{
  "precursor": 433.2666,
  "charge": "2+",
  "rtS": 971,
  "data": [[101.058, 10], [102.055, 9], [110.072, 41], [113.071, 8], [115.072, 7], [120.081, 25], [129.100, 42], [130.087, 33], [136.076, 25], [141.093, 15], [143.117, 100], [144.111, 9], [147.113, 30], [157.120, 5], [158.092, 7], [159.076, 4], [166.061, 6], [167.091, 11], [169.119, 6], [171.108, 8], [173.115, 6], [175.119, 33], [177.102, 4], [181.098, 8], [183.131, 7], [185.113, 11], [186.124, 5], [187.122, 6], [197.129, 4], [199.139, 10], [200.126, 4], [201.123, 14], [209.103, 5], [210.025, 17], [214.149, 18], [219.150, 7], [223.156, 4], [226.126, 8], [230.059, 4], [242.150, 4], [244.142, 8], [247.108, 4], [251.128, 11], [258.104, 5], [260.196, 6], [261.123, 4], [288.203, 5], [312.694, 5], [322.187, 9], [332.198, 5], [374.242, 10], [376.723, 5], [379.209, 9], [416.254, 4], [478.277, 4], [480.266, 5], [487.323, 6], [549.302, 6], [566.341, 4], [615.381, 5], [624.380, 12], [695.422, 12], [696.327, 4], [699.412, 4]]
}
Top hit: [+57.0215]-IAHLAGVK (0.70)
Assigned peaks:
m/z 143.117: a1
m/z 110.072: imm H
m/z 130.087: y1-NH3
m/z 147.113: y1
m/z 695.422: y7
m/z 624.380: y6
m/z 374.242: y4
m/z 379.209: b3
m/z 322.187: int AHL
m/z 487.323: y5
m/z 312.694: y6^2
m/z 242.150: b2

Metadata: The material is from Homo sapiens. Digest: trypsin. The data come from Q Exactive.